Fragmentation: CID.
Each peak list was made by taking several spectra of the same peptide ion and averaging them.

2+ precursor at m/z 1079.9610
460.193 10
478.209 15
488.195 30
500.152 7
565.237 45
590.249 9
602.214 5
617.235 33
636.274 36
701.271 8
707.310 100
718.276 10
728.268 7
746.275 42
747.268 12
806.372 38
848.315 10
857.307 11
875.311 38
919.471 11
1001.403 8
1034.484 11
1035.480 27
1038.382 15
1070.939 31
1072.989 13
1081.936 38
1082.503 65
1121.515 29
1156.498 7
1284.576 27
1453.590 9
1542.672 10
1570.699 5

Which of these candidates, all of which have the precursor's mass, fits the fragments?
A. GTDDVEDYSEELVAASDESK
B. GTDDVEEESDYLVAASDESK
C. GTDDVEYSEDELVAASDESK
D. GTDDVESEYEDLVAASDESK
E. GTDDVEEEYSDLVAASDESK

Option E.

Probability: 99%
Assigned peaks:
707.310,y7
565.237,y5
746.275,b7
875.311,b8
806.372,y8
636.274,y6
617.235,b6
1070.939,p-H2O²⁺
488.195,b5
1121.515,y11
1284.576,y12
1038.382,b9
478.209,y4
747.268,b7 isotope
857.307,b8-H2O
1034.484,y10
919.471,y9
1542.672,y14
718.276,a7
460.193,y4-H2O
728.268,b7-H2O